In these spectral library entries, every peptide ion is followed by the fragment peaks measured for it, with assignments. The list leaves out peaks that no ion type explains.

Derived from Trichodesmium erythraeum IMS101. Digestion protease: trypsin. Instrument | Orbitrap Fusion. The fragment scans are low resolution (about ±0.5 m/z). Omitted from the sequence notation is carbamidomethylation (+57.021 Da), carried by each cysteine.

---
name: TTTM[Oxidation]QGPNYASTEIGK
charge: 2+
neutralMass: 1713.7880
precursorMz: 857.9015
data:
  185.1: 196  # b2-H2O
  204.1: 617  # y2
  276.1: 245  # a3
  286.1: 319  # b3-H2O
  317.2: 406  # y3
  433.1: 199  # b4-H2O
  446.2: 192  # y4
  547.3: 223  # y5
  634.3: 509  # y6
  705.3: 606  # y7
  868.4: 245  # y8
  1079.5: 729  # y10
  1080.5: 213  # y10 isotope
  1136.5: 1000  # y11
  1137.5: 427  # y11 isotope
  1264.5: 177  # y12
Estimated probability: 0.99

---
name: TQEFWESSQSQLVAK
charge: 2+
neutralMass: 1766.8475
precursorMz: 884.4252
data:
  147.1: 138  # y1
  159.1: 250  # imm W
  200.1: 129  # y2-H2O
  212.1: 118  # b2-H2O
  218.2: 245  # y2
  230.1: 1000  # b2
  317.2: 224  # y3
  341.1: 122  # b3-H2O
  342.1: 289  # b3-NH3
  359.1: 867  # b3
  430.3: 295  # y4
  506.1: 119  # b4
  558.3: 151  # y5
  645.4: 337  # y6
  860.4: 222  # y8
  861.4: 151  # y8 isotope
  947.5: 594  # y9
  948.5: 227  # y9 isotope
  1076.5: 569  # y10
  1077.5: 247  # y10 isotope
  1262.5: 370  # y11
  1263.5: 212  # y11 isotope
  1409.6: 164  # y12
Estimated probability: 0.90